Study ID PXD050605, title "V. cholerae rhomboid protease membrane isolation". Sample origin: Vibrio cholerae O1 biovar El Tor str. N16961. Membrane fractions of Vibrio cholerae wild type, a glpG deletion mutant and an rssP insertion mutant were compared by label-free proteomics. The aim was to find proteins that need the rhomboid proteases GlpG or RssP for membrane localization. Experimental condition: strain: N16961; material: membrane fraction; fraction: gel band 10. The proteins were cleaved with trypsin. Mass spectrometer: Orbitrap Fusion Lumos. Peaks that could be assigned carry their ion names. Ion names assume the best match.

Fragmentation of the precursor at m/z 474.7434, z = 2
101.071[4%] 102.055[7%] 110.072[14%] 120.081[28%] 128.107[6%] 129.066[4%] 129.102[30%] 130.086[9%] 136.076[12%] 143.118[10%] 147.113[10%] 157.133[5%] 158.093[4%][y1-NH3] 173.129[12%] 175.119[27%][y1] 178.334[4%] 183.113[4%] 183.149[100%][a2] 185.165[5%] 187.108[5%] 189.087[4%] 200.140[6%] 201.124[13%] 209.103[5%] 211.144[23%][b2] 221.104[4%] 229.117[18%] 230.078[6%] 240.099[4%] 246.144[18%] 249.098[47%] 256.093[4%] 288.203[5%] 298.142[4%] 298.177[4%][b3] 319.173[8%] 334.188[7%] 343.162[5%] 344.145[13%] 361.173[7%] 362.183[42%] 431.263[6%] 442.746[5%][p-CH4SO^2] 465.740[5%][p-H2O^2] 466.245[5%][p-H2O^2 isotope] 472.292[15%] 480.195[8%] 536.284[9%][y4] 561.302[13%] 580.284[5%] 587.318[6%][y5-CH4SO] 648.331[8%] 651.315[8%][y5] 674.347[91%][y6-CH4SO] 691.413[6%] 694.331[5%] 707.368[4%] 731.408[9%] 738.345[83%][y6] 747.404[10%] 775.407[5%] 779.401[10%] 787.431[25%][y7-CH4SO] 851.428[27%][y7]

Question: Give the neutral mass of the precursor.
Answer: The value is 947.472 Da, the product of (m/z − 1.00728) and 2.

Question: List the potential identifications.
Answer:
* PISDM[+15.9949]LTR [99%]

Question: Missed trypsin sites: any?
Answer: The peptide contains none.

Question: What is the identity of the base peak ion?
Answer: Ion: a2. m/z: 183.149. Corresponds to the first 2 residues (PI), charge 1+, minus CO.

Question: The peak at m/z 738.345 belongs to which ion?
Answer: The ion at m/z 738.345 is y6, corresponding to the last 6 residues (SDMLTR), charge 1+.